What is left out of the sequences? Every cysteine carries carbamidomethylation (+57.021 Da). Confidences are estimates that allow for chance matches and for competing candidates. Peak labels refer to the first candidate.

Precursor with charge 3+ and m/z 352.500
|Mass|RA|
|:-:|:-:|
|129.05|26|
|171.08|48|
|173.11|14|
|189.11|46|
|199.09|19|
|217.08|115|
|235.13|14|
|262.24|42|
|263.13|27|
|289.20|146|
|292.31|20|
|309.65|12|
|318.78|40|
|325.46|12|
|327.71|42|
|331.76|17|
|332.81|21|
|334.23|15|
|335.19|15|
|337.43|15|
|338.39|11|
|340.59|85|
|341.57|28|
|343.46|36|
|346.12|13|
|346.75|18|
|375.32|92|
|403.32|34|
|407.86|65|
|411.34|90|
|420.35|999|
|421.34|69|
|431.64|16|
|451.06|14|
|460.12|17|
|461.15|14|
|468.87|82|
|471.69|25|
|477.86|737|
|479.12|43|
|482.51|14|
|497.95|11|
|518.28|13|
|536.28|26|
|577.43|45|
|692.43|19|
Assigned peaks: y2 +HK[Label:13C(6)15N(2)] 292.31; y5 +GVE 577.43; y5++ 289.20; y6 +D 692.43; y7++ +F 420.35; y8++ +D 477.86; b2 +TD 217.08; b4 +FD 479.12; b5 +G 536.28; y3-H2O 403.32; y7-H2O++ 411.34; y8-H2O++ 468.87; a2 189.11
Assignment: TDFDGVEHK[Label:13C(6)15N(2)] - secure, 99%
Cleavages seen: 6 of 8
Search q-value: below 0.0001
Protein: Protein/nucleic acid deglycase HchA (hchA, A6QEK3)
Measured neutral mass: 1054.478 Da

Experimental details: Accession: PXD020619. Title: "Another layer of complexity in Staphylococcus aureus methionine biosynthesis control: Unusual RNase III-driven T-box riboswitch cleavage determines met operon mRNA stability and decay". The specimen is from Staphylococcus aureus subsp. aureus str. Newman. Glass-bead lysis, TCEP reduction, iodoacetamide alkylation, tryptic in-solution digest, C18 ZipTip desalting; nanoLC (20 cm C18, 180 min acetonitrile gradient) on Orbitrap Elite/Velos Pro, full scan at 60,000 resolution, top-20 CID MS/MS in ion trap. enzyme=trypsin. Fragmentation type: CID. Fragments were measured at unit resolution, so match them within 0.5 m/z.